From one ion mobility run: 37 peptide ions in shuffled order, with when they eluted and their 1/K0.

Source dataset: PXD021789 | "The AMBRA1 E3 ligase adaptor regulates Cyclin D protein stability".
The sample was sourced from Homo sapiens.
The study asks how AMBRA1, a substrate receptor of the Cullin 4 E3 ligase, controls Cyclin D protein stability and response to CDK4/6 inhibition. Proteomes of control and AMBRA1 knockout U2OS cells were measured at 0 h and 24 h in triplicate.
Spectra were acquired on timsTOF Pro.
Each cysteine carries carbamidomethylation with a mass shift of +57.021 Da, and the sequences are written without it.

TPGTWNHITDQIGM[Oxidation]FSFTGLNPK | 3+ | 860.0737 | 29.0 min | 0.976
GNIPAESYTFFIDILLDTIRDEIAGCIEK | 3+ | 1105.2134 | 47.1 min | 1.111
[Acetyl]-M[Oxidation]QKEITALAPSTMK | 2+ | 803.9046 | 17.5 min | 1.071
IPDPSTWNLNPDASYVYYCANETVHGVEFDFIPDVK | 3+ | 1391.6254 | 37.6 min | 1.249
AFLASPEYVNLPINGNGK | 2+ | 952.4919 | 25.8 min | 1.151
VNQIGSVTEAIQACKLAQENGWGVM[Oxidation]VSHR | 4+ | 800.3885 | 25.6 min | 1.031
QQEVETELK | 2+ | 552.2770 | 7.4 min | 0.909
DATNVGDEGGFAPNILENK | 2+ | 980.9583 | 22.0 min | 1.160
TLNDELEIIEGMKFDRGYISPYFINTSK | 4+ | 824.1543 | 33.3 min | 0.994
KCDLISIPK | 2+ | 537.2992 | 14.7 min | 0.873
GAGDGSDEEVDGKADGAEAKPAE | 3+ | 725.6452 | 7.0 min | 0.859
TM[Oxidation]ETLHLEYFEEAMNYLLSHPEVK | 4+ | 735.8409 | 37.9 min | 1.012
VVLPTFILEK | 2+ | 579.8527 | 28.3 min | 0.921
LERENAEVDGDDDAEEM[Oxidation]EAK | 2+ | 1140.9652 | 7.6 min | 1.194
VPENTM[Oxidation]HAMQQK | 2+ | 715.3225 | 1.0 min | 0.977
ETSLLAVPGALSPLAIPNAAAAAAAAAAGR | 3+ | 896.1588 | 38.6 min | 1.153
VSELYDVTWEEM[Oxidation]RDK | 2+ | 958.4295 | 18.5 min | 1.194
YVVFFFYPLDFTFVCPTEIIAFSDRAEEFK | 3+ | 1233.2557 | 46.9 min | 1.261
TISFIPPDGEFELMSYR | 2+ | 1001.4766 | 32.3 min | 1.179
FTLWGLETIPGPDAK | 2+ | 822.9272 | 30.9 min | 1.077
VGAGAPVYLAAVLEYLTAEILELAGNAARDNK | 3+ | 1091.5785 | 47.2 min | 1.258
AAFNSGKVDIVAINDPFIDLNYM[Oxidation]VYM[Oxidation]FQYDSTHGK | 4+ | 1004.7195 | 34.8 min | 1.115
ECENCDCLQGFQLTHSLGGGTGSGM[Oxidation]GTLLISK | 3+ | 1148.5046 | 25.3 min | 1.128
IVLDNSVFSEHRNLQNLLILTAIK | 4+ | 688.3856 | 33.1 min | 0.927
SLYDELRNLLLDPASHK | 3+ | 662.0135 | 34.2 min | 0.905
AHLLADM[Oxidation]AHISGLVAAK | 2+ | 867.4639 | 17.9 min | 1.143
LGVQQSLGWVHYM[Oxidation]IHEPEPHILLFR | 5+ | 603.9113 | 28.9 min | 0.931
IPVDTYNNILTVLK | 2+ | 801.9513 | 29.4 min | 1.096
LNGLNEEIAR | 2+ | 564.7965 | 13.4 min | 0.893
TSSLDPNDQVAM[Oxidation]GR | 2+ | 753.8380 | 9.4 min | 1.003
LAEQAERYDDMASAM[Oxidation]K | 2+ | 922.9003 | 11.4 min | 1.152
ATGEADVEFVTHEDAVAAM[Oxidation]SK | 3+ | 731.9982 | 17.7 min | 1.006
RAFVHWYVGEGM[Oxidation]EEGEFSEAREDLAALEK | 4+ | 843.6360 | 25.6 min | 1.080
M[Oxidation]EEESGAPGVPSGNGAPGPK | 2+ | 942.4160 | 10.4 min | 1.084
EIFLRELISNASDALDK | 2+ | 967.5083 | 31.6 min | 1.206
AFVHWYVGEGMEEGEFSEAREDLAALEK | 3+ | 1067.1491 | 29.7 min | 1.160
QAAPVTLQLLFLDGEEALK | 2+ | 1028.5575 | 38.2 min | 1.259